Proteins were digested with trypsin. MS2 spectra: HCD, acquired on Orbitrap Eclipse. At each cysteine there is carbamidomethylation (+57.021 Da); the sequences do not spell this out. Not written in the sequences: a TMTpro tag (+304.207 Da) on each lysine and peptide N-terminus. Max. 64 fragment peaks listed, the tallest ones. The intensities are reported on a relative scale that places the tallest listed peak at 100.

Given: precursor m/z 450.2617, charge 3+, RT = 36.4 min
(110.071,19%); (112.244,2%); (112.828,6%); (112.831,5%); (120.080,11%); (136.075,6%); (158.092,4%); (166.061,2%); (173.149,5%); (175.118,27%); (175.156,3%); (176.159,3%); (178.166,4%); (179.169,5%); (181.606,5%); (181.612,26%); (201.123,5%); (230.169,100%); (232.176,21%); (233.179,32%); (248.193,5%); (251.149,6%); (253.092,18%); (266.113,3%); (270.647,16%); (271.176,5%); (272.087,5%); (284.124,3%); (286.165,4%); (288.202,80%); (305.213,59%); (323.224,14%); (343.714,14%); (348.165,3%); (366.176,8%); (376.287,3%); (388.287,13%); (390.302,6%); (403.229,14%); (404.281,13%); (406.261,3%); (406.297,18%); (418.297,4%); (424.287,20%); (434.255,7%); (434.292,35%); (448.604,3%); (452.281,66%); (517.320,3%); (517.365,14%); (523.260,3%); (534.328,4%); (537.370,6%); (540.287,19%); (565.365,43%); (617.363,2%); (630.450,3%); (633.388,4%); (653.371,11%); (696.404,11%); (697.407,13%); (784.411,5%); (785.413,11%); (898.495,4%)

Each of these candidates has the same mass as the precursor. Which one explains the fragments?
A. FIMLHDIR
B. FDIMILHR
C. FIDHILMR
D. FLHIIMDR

FIMLHDIR (A). The b and y ion matches total 10 for A, 2 for B, 4 for C and 4 for D.

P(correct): 0.99
Assigned peaks:
288.202 → y2
452.281 → b1
305.213 → tag ion
565.365 → b2
175.118 → y1
424.287 → a1
110.071 → immonium H
540.287 → y4
253.092 → internal-HD
270.647 → y4(2+)
403.229 → y3
653.371 → y5
120.080 → immonium F
696.404 → b3
366.176 → internal-LHD
251.149 → internal-LH
537.370 → a2
271.176 → y2-17
784.411 → y6
158.092 → y1-17
523.260 → y4-17